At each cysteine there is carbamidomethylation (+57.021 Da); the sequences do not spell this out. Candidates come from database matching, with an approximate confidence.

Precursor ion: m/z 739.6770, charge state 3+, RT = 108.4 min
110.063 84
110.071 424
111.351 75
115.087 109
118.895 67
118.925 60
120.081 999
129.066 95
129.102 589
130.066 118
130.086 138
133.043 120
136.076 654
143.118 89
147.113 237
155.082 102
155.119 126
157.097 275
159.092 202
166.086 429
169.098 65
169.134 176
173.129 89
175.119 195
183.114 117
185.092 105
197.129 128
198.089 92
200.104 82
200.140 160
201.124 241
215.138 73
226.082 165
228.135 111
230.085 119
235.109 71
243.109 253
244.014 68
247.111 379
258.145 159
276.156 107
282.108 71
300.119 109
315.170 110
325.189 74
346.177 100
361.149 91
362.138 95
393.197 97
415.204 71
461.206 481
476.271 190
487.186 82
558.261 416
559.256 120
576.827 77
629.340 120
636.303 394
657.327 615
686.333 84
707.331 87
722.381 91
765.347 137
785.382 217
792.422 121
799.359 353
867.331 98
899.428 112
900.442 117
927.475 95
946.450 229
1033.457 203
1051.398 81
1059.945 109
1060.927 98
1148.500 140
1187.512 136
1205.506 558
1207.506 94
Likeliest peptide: VM(ox)VDPVQNLGDSFYCSIEK
Chance of being right: 99%
Formula: C96H149N23O33S2
Calculated monoisotopic mass: 2216.0130 Da
Share of listed intensity explained: 64%
Bond coverage: 16 of 18
Source protein: FRAS1-related extracellular matrix protein 2 (FREM2, Q5SZK8)
Position in protein: 2898-2916
Protein's organism: Homo sapiens
Annotation:
mz,ion
147.11,y1 +K
276.16,y2 +E
476.27,y4 +SI
636.30,y5 +C
799.36,y6 +Y
946.45,y7 +F
1033.46,y8 +S
1148.50,y9 +D
1205.51,y10 +G
247.11,b2 +VM(ox)
346.18,b3 +V
461.21,b4 +D
558.26,b5 +P
657.33,b6 +V
785.38,b7 +Q
899.43,b8 +N
129.10,y1-H2O
130.09,y1-NH3
258.15,y2-H2O
130.07,y2-NH3^2
1187.51,y10-H2O
183.11,b2-CH4SO
169.13,PV-CO internal
173.13,SI-CO internal
197.13,PV internal
200.14,VQ-CO internal
201.12,SI internal
228.14,VQ internal
235.11,SF internal
243.11,QN internal
325.19,PVQ internal
362.14,M(ox)VD internal
120.08,immonium F
133.04,immonium C(cam)
136.08,immonium Y

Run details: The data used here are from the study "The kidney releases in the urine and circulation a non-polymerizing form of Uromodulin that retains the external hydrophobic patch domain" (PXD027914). Sample species: Homo sapiens. Sample conditions: material: urine; method: Orbitrap Exploris 480, FAIMS 3 compensation voltages, 180 min gradient. Digestion of the proteins employed trypsin. Method used for fragmentation: HCD.